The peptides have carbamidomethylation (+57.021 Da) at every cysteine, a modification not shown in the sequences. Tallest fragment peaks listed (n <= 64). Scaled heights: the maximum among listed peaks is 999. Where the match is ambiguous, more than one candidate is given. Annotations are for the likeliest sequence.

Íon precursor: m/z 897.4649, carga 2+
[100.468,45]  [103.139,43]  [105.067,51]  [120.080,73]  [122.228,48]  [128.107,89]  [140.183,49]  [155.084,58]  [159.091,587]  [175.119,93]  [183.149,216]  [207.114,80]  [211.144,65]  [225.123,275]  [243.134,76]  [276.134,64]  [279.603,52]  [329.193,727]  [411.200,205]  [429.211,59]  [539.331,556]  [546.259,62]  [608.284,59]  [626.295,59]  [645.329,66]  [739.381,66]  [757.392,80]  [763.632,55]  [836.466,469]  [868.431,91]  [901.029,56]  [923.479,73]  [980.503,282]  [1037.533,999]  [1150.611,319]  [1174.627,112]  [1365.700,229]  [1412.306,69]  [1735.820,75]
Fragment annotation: 175.119 y1+ | 329.193 y3+ | 539.331 y5+ | 836.466 y8+ | 923.479 y9+ | 980.503 y10+ | 1037.533 y11+ | 1150.611 y12+ | 1365.700 y14+ | 243.134 b2+ | 429.211 b3+ | 757.392 b6+ | 225.123 b2-H2O+ | 411.200 b3-H2O+ | 626.295 b5-H2O+ | 739.381 b6-H2O+ | 128.107 a1+ | 183.149 PI-CO internal | 211.144 PI internal | 159.091 imm W
Possible peptides:
1. [+42.0106]-LSWSQLGGSPAEPIPGR 80%
2. none of these 20%

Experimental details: The origin of the sample is Homo sapiens. Sample conditions: run type: fraction series; material: kidney cortex biopsy, pooled; fraction: gel slice 09. Cleavage enzyme: trypsin. Note that the instrument was Q Exactive HF.